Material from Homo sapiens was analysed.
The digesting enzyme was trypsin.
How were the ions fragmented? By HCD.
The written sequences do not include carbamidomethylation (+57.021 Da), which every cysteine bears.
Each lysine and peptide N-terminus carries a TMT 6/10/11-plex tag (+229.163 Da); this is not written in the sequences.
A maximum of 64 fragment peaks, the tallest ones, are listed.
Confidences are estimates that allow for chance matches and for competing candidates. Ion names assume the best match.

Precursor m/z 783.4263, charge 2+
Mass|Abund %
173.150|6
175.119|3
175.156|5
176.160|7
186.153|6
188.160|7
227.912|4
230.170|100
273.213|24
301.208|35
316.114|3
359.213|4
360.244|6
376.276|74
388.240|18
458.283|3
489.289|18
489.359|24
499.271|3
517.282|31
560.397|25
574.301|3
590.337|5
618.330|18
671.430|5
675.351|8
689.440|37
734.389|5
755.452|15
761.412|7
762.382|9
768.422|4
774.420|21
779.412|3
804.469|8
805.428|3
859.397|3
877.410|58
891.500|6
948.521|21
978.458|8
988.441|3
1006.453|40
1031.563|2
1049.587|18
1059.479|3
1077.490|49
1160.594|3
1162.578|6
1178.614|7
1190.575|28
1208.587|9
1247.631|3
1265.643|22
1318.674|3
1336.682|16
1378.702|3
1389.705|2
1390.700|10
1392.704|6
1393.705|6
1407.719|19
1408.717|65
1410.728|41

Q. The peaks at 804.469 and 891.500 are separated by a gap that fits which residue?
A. The difference is 87.031, which corresponds to serine (S), residue mass 87.032.

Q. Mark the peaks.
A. 376.276 (y1) | 489.359 (y2) | 560.397 (y3) | 689.440 (y4) | 804.469 (y5) | 891.500 (y6) | 948.521 (y7) | 1178.614 (y9) | 1265.643 (y10) | 301.208 (b1) | 388.240 (b2) | 517.282 (b3) | 618.330 (b4) | 675.351 (b5) | 762.382 (b6) | 877.410 (b7) | 1006.453 (b8) | 1077.490 (b9) | 1190.575 (b10) | 671.430 (y4-H2O) | 1031.563 (y8-H2O) | 1160.594 (y9-H2O) | 1247.631 (y10-H2O) | 499.271 (b3-H2O) | 859.397 (b7-H2O) | 988.441 (b8-H2O) | 1059.479 (b9-H2O) | 273.213 (a1) | 360.244 (a2) | 489.289 (a3) | 590.337 (a4) | 734.389 (a6) | 978.458 (a8) | 1162.578 (a10) | 774.420 (parent-H2O(2+)) | 316.114 (internal DEA) | 230.170 (whole tag)

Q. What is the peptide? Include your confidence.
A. ASETGSDEAIK
Confidence in the match: 99%

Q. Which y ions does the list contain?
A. y1, y2, y3, y4, y5, y6, y7, y9 and y10.

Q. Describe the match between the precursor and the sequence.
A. The mass error is +1.9 ppm, as the calculated m/z is 783.4248.